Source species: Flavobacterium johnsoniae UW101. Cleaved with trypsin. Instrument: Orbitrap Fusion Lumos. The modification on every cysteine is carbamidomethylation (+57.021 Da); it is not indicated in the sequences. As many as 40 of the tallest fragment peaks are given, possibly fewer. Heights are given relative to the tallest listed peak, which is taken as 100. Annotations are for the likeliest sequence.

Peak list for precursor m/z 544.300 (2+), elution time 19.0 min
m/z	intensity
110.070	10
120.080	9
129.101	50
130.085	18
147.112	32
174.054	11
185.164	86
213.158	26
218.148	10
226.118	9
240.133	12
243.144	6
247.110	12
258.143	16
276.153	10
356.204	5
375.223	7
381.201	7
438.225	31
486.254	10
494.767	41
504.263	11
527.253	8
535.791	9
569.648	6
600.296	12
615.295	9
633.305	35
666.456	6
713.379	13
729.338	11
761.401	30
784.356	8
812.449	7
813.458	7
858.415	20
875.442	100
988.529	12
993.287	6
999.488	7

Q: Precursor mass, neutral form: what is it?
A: 1086.585 Da, the result of (m/z minus 1.00728) times 2.

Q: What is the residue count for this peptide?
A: Its length is 9 residues.

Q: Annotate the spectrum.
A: 875.442: y7, 185.164: a2, 129.101: y1-H2O, 494.767: y8++, 633.305: y5, 147.112: y1, 438.225: y7++, 761.401: y6, 213.158: b2, 858.415: y7-NH3, 130.085: y1-NH3, 258.143: y2-H2O, 713.379: b6, 988.529: y8, 504.263: y4, 276.153: y2, 486.254: y4-H2O, 615.295: y5-H2O, 535.791: p-NH3++, 813.458: b7 iso1, 812.449: b7, 375.223: y3, 381.201: y6++, 243.144: internal NK

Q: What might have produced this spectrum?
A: VLNKEEVEK, probability 0.99

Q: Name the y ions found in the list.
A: y1, y2, y3, y4, y5, y6, y7 and y8.